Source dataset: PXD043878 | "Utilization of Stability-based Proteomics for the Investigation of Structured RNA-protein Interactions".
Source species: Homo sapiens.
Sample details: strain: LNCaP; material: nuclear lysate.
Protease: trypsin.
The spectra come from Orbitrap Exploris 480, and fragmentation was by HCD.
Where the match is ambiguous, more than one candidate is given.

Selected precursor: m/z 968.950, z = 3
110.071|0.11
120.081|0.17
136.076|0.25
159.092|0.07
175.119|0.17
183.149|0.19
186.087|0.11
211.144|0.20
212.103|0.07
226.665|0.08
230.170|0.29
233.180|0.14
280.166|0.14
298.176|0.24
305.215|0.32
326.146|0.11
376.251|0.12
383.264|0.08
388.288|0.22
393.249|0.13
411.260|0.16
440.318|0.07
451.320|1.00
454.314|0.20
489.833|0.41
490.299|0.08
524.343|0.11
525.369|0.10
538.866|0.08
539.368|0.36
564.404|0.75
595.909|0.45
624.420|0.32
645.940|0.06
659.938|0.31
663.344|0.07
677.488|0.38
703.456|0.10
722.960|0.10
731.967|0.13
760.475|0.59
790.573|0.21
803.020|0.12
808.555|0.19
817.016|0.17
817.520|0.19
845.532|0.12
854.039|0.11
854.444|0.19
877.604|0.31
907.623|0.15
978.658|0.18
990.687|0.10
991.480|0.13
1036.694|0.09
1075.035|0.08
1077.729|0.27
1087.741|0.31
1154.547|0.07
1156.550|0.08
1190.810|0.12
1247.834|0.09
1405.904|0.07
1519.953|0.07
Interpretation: (tmtpro)-AK(tmtpro)VAVLGASGGIGQPLSLLLK(tmtpro) - 99%
Mods: a TMTpro tag on the N-terminus, a TMTpro tag on K2 and a TMTpro tag on K21
Formula: C115[13C]21H237N27[15N]6O34
Share of listed intensity explained: 75%
Backbone bonds with an ion: 20 of 20
Protein match: Malate dehydrogenase, mitochondrial (MDH2, P40926)
Species: Homo sapiens
Measured neutral mass: 2903.828 Da
Peptide ends: one end was not made by the enzyme
Stretches of unproven order: none
Fragment ions: 183.149 internal PL-CO, 186.087 internal GQ, 211.144 internal PL, 280.166 internal PLS-H2O, 298.176 internal PLS, 305.215 cleaved tag, 376.251 b1, 383.264 internal VAVL, 411.260 internal PLSL, 451.320 y1, 454.314 b3^2, 489.833 b4^2, 524.343 internal PLSLL, 539.368 b5^2, 564.404 y2, 595.909 b6^2, 624.420 b7^2, 659.938 b8^2, 677.488 y3, 703.456 b9^2, 722.960 b10-H2O^2, 731.967 b10^2, 760.475 b11^2, 790.573 y4, 808.555 b2, 817.016 b12^2, 817.520 b12^2 13C, 845.532 b13^2, 877.604 y5, 907.623 b3, 978.658 b4, 990.687 y6, 1077.729 b5, 1087.741 y7, 1190.810 b6, 1247.834 b7, 1405.904 b9, 1519.953 b11